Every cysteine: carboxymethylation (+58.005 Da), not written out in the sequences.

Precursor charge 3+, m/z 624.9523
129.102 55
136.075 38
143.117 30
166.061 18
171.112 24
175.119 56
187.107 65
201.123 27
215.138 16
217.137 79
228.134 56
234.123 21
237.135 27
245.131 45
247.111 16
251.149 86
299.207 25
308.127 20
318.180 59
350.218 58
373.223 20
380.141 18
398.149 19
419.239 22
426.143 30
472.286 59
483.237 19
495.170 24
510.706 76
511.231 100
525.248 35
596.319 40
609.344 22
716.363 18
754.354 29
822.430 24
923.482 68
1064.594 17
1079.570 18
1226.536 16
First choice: MLVQCMQDQEHPSIR
Confidence: very likely
Modifications: only the fixed ones; Chemical formula: C76H125N23O26S3; Calculated mass: 1871.8328 Da; Precursor error: +1.2 ppm; Neutral mass: 1871.835 Da; Order taken from the database: M1-L2, V3-E10, P12-I14
Interpreted peaks: 175.119 = y1; 217.137 = a2; 228.134 = y4-NH3^2; 245.131 = b2; 472.286 = y4; 609.344 = y5

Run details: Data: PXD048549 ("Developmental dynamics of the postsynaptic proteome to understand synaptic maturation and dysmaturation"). Organisms in this study: Callithrix jacchus and Mus musculus. Conditions of this sample: health: normal; time: adult; extract: postsynaptic density fraction. Digest: trypsin. Mass spectrometer: Q Exactive HF-X. Fragmentation method: HCD.